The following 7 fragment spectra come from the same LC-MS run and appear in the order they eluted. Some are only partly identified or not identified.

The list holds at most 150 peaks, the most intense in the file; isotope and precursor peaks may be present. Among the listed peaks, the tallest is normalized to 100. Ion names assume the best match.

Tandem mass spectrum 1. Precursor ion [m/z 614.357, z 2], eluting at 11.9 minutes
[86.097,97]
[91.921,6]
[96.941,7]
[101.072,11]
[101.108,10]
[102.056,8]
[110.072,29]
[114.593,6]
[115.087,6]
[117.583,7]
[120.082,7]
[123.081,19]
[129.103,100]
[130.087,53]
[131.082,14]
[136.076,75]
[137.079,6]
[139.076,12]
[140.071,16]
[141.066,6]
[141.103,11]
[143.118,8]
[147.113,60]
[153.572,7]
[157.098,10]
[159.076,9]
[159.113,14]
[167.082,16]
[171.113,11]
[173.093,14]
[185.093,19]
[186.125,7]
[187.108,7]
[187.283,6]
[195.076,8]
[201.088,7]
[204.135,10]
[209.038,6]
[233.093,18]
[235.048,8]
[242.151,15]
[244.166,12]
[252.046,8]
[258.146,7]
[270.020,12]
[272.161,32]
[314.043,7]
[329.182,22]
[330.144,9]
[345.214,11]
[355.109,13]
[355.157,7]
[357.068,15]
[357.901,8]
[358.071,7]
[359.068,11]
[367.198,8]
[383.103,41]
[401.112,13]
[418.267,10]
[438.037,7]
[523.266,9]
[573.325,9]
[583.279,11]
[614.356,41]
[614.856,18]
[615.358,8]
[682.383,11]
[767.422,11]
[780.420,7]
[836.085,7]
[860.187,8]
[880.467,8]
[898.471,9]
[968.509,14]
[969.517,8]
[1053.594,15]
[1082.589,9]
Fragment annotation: none made
Proposed peptide: not identified

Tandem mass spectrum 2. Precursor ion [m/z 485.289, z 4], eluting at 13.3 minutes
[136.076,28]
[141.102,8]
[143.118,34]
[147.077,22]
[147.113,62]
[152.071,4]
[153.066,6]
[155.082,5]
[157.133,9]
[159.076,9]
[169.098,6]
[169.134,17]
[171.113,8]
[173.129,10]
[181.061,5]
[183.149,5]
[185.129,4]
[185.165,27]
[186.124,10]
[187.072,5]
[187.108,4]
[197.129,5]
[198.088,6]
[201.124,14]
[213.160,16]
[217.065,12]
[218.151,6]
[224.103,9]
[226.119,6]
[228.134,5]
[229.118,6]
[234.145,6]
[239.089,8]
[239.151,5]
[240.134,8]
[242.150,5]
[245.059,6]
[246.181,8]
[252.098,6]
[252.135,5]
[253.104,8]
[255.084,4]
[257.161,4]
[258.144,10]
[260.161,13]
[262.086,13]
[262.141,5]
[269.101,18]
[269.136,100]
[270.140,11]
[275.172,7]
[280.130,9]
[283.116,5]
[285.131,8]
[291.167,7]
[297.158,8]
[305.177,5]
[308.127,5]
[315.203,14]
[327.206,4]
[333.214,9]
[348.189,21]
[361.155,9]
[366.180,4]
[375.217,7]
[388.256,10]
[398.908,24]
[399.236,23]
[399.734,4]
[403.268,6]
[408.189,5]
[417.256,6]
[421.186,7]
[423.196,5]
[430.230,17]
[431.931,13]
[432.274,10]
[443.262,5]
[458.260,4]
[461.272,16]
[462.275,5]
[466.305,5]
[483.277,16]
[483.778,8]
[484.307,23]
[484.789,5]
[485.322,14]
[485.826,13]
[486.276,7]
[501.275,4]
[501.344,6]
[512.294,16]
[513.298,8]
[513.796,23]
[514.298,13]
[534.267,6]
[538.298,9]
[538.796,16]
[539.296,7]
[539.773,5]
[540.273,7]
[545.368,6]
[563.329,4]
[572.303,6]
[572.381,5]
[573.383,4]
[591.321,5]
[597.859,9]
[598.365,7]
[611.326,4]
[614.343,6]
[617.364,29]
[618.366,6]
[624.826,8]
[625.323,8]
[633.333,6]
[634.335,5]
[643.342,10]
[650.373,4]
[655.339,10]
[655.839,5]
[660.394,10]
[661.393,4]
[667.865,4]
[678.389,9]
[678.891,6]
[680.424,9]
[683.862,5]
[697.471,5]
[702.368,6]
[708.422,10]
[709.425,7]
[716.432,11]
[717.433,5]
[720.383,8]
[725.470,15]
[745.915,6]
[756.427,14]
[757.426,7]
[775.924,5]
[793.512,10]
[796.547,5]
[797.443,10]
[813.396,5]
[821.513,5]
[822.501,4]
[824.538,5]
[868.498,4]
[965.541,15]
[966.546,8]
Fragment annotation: 147.113 y1 +K, 234.145 y2 +S, 291.167 y3 +G, 348.189 y4 +G, 461.272 y5 +L, 617.364 y7 +GV, 716.432 y8 +V, 159.076 b2 +TG, 513.796 b9++, 375.217 b10+++ +P, 443.262 y5-H2O, 462.275 y5 13C, 514.298 b9++ 13C, 618.366 y7 13C, 717.433 y8 13C
Proposed peptide: TGRRLQEGKPVVGVLGGSK, 98%
Apparently also in the isolation window: M[Oxidation]NVQPAHDIVSVK, charge 3, m/z 485.25; its peaks: 246.181 y2, 262.086 b2, 333.214 y3, 361.155 b3, 545.368 y5, 660.394 y6, 965.541 y9

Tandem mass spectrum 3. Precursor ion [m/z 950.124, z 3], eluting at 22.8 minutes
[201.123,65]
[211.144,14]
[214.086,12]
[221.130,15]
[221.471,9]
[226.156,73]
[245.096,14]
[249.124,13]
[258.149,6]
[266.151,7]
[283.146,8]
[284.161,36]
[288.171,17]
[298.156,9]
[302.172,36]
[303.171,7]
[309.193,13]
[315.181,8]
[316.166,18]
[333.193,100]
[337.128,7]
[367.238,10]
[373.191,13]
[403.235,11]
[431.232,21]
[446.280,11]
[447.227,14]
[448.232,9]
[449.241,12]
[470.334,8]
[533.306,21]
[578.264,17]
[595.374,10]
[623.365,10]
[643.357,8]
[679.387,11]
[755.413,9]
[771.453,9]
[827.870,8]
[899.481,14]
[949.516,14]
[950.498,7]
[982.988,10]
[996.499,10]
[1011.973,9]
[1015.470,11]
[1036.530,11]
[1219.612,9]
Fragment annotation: 333.193 y2 +WK, 446.280 y3 +I, 533.306 y4 +S, 899.481 y7 +THQ, 1036.530 y8 +H, 201.123 b2 +TV, 302.172 b3 +T, 449.241 b4 +F, 315.181 y2-H2O, 316.166 y2-NH3, 258.149 y4-H2O++, 643.357 y5-H2O, 284.161 b3-H2O, 431.232 b4-H2O, 578.264 b5-H2O, 211.144 internal-PI, 221.130 internal-TF-CO, 226.156 internal-PK, 245.096 internal-M[Oxidation]P, 249.124 internal-TF, 373.191 internal-M[Oxidation]PK
Proposed peptide: TVTFM[Oxidation]PKPIFGDNGSGM[Oxidation]HTHQSIWK, 90%

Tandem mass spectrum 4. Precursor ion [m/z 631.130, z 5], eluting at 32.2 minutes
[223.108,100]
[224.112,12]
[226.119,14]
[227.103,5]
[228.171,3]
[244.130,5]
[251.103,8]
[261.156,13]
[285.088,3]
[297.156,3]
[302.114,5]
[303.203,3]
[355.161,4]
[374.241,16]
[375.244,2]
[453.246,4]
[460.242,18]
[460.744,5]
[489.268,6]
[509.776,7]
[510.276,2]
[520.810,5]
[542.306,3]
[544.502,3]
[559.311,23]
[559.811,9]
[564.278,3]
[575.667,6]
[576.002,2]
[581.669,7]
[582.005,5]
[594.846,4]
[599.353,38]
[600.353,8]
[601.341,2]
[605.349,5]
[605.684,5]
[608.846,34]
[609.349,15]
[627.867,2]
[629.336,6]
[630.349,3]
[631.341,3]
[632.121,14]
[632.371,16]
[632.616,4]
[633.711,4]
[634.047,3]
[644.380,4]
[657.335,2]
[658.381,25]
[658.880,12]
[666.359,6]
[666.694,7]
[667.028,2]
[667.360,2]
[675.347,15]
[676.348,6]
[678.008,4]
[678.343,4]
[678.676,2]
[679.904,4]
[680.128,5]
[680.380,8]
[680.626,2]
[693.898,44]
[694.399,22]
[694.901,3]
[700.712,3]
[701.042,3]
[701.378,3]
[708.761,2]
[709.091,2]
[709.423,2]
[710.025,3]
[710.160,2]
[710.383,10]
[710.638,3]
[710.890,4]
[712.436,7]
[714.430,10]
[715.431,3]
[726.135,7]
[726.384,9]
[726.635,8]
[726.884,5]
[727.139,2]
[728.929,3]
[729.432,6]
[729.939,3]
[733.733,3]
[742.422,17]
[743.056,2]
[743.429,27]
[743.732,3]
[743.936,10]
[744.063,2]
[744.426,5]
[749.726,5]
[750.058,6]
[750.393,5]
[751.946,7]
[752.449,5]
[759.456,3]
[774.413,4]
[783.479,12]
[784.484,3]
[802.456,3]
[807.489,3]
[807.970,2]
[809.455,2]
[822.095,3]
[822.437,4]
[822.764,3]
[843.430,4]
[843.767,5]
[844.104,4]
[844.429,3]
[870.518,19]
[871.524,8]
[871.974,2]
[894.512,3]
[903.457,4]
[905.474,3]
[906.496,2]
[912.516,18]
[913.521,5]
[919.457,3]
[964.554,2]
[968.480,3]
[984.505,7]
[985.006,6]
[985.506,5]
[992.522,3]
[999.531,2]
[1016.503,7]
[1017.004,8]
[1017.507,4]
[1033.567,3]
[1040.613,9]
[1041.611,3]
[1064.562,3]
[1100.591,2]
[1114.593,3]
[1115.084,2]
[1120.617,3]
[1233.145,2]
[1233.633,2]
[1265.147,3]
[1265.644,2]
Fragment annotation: 261.156 y2 +NK, 374.241 y3 +L, 489.268 y4 +D, 675.347 y5 +W, 774.413 y6 +V, 903.457 y15++, 1016.503 y17++ +PE, 678.008 y17+++, 251.103 b2 +SY, 992.522 b9, 1120.617 b10 +K, 700.712 b19+++, 749.726 b20+++ +M[Oxidation], 244.130 y2-NH3, 657.335 y5-H2O, 984.505 y17-CH4SO++, 223.108 a2, 355.161 internal-PEQ, 224.112 a2 13C, 375.244 y3 13C, 676.348 y5 13C, 678.343 y17+++ 13C, 678.676 y17+++ 13C2, 701.042 b19+++ 13C, 701.378 b19+++ 13C2, 750.058 b20+++ 13C, 750.393 b20+++ 13C2, 985.006 y17-CH4SO++ 13C, 985.506 y17-CH4SO++ 13C2, 1017.004 y17++ 13C, 1017.507 y17++ 13C2
Proposed peptide: SYSGRIQSLKPEQIERLGGM[Oxidation]MVWDLNK, 50%; or SYSGRIQSLKPEQIERLGGMM[Oxidation]VWDLNK, 40%
Same sequence; the site is what is uncertain.

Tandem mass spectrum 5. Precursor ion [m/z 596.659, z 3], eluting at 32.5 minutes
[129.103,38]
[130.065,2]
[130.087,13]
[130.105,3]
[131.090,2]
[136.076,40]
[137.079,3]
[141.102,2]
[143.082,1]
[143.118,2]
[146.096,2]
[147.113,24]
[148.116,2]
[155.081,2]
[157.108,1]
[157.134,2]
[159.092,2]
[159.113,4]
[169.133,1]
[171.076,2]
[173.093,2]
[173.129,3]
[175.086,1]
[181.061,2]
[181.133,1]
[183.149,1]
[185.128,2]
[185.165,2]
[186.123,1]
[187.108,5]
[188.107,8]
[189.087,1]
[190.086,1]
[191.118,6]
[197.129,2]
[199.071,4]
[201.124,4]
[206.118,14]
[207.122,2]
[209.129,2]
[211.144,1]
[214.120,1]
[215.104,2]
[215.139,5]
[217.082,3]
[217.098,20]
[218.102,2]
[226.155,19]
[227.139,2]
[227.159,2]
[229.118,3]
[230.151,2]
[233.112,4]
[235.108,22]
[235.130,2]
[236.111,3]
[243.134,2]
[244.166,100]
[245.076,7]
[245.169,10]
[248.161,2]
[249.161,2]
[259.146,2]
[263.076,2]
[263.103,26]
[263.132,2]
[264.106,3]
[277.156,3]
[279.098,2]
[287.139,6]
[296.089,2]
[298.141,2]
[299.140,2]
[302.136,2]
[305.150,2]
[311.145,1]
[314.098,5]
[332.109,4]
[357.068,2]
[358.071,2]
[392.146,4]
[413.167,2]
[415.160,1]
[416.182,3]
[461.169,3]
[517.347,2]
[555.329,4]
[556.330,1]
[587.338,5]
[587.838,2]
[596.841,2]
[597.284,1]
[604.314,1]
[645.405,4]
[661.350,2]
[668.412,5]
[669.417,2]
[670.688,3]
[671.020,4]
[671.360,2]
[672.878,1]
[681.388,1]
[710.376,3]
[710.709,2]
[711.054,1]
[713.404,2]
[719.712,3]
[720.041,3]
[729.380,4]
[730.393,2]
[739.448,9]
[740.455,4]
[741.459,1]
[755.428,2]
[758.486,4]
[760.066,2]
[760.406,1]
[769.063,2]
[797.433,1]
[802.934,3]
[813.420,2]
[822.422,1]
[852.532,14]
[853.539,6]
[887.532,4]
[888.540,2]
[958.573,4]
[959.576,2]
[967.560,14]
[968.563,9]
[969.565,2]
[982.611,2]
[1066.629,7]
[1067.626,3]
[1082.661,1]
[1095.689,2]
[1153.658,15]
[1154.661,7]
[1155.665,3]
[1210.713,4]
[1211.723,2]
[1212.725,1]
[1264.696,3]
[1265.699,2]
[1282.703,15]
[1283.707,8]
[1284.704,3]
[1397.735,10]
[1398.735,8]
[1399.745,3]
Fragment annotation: 147.113 y1 +K, 244.166 y2 +P, 982.611 y9, 1095.689 y10 +L, 1210.713 y11 +D, 263.103 b2 +FD, 392.146 b3 +E, 129.103 y1-H2O, 130.087 y1-NH3, 226.155 y2-H2O, 227.139 y2-NH3, 461.169 b4-H2O, 235.108 a2, 302.136 internal-SVD, 314.098 internal-DES-H2O, 332.109 internal-DES, 130.105 y1-H2O 13C, 131.090 y1-NH3 13C, 148.116 y1 13C, 227.159 y2-H2O 13C, 236.111 a2 13C, 245.169 y2 13C, 264.106 b2 13C, 1211.723 y11 13C, 1212.725 y11 13C2
Proposed peptide: FDESVDLALRLGIDPK, 90%

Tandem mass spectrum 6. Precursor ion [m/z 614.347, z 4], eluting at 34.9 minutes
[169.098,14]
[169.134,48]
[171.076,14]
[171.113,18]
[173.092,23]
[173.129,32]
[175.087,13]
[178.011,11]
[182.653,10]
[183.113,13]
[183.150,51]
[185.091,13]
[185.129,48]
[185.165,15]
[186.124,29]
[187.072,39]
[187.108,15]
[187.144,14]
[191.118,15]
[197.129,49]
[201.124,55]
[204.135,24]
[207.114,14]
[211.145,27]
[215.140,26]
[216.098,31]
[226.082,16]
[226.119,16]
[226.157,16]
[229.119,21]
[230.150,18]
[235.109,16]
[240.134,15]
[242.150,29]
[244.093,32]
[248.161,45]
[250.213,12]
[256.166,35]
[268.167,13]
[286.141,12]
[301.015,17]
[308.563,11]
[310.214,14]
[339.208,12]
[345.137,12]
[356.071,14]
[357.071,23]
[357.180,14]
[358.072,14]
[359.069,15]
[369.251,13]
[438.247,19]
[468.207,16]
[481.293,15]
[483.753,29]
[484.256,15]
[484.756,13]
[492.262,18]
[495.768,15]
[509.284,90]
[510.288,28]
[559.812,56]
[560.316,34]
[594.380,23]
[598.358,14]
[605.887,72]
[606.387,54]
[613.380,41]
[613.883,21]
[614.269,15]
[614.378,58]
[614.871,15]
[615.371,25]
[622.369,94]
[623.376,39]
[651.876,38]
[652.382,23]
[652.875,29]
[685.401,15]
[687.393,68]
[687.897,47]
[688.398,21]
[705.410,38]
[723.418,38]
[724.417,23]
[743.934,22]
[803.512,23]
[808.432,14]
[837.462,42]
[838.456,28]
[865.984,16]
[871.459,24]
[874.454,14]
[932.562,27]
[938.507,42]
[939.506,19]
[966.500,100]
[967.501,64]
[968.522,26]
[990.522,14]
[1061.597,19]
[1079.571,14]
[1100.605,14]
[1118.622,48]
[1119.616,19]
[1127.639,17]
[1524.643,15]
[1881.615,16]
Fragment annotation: none made
Proposed peptide: no confident match

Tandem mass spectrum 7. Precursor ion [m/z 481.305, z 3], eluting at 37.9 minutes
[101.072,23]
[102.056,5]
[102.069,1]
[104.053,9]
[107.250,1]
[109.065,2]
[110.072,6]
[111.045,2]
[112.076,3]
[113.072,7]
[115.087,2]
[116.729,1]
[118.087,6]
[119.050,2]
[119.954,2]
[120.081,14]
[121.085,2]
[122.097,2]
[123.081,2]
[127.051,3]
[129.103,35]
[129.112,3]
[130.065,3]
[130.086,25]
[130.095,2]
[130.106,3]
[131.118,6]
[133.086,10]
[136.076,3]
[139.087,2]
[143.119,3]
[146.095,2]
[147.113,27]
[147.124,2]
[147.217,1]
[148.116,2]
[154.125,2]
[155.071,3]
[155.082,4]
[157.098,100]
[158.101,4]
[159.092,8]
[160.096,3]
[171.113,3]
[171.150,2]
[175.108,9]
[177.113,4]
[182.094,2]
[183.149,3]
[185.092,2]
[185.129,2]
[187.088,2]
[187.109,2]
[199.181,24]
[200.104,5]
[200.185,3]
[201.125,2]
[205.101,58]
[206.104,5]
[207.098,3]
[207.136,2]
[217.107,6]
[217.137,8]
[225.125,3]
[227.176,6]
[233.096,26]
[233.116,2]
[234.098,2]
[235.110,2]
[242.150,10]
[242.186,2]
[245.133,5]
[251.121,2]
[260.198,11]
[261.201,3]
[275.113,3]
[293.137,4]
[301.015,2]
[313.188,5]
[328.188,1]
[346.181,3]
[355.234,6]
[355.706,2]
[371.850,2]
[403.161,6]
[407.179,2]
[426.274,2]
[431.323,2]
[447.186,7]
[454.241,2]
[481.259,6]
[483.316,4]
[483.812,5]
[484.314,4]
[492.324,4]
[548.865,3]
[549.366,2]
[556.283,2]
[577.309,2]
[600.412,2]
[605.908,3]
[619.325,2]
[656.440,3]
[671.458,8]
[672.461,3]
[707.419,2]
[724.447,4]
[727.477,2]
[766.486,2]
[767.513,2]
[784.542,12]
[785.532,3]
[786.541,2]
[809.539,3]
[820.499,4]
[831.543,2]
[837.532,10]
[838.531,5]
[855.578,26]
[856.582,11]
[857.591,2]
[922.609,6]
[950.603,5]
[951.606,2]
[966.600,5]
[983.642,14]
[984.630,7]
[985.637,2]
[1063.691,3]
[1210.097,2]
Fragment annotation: 147.113 y1 +K, 260.198 y2 +L, 600.412 y5 +RAI, 671.458 y6 +A, 784.542 y7 +I, 855.578 y8 +A, 983.642 y9 +Q, 492.324 y9++, 548.865 y10++ +L, 233.096 b2 +TM, 346.181 b3 +L, 129.103 y1-H2O, 130.086 y1-NH3, 242.186 y2-H2O, 767.513 y7-NH3, 966.600 y9-NH3, 483.812 y9-NH3++, 205.101 a2, 313.188 internal-LQA, 355.234 internal-LLQ, 426.274 internal-LLQA, 101.072 imm Q, 104.053 imm M, 148.116 y1 13C, 206.104 a2 13C, 234.098 b2 13C, 261.201 y2 13C, 484.314 y9-NH3++ 13C, 549.366 y10++ 13C, 672.461 y6 13C, 856.582 y8 13C, 857.591 y8 13C2
Proposed peptide: TMLLQAIARAILK, 99%

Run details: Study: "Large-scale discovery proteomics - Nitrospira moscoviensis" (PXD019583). The biological source of the sample is Nitrospira moscoviensis. Conditions of this sample: strain: M-1; genome: NZ_CP011801.1; material: cells; medium: NOB mineral salts medium with nitrite; setting: membrane bioreactor, steady state; extract: membrane protein fraction (DDM solubilised). The peptides come from proteins digested with trypsin. Tandem mass spectra were obtained on Q Exactive.